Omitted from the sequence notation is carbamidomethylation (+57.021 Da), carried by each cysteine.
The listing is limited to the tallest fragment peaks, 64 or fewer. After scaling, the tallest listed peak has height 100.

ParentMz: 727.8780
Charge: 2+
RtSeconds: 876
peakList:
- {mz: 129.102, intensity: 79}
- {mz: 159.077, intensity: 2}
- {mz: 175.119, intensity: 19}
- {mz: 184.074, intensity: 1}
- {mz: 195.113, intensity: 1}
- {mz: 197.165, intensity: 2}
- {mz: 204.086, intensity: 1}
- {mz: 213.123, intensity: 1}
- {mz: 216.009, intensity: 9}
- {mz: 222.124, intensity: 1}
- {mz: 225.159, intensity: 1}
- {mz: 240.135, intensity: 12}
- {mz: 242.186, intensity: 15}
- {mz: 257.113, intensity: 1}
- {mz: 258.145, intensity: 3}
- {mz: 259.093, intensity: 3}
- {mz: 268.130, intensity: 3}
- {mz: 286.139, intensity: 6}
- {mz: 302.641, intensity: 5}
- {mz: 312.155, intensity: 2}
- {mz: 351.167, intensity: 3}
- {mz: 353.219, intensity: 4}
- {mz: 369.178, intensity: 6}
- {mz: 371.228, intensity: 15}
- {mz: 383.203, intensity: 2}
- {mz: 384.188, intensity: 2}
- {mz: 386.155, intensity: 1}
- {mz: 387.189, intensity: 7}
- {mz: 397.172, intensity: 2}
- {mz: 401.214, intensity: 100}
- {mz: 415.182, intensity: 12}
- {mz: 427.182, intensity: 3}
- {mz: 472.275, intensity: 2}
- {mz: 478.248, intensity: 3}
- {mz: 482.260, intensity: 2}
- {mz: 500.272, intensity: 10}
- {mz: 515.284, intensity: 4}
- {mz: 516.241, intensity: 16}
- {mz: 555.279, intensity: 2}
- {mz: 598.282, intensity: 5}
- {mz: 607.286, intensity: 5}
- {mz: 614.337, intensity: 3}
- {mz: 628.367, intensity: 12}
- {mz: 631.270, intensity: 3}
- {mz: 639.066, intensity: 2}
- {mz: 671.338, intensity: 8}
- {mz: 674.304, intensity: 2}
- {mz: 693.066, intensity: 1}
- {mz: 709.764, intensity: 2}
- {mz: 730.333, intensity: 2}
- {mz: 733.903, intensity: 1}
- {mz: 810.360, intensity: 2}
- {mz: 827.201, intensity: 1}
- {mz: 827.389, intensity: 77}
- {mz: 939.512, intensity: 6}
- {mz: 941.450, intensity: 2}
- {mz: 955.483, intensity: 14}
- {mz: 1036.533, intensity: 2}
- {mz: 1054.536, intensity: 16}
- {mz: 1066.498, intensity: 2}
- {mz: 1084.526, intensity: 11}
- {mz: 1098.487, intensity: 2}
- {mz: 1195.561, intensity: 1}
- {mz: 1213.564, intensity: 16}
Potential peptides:
1. LKEEKPVDDPER | 0.99
Formula: C62H103N17O23
Calculated mass: 1453.7413 Da
Precursor error: +0.1 ppm
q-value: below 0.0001
Protein: T-complex protein 1 subunit alpha (EmuJ_000826700, A0A068YEM2)
Neutral mass: 1453.741 Da
Residues the ladder does not order: P10-E11
Assigned peaks: {"175.119": "y1", "225.159": "b2-NH3", "240.135": "int KE-H2O", "242.186": "b2", "258.145": "int KE", "259.093": "int EE", "312.155": "int PVD", "353.219": "b3-H2O", "369.178": "int KEE-H2O", "371.228": "b3", "383.203": "y3-H2O", "384.188": "y3-NH3", "387.189": "int KEE", "401.214": "y3", "427.182": "int PVDD", "472.275": "a4", "478.248": "y8++", "482.260": "b4-H2O", "500.272": "b4", "515.284": "int KEEK", "516.241": "y4", "598.282": "y10-H2O++", "607.286": "y10++", "628.367": "b5", "631.270": "y5", "671.338": "y11++", "730.333": "y6", "810.360": "y7-NH3", "827.389": "y7", "939.512": "b8", "955.483": "y8", "1036.533": "b9-H2O", "1054.536": "b9", "1084.526": "y9", "1195.561": "y10-H2O", "1213.564": "y10"}

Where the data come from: Sample from Echinococcus multilocularis. Sample details: material: metacestode vesicle tissue; method: nanoLC C18, Q Exactive, data-dependent label-free. Protease for the digest: trypsin. Fragmentation was carried out by HCD.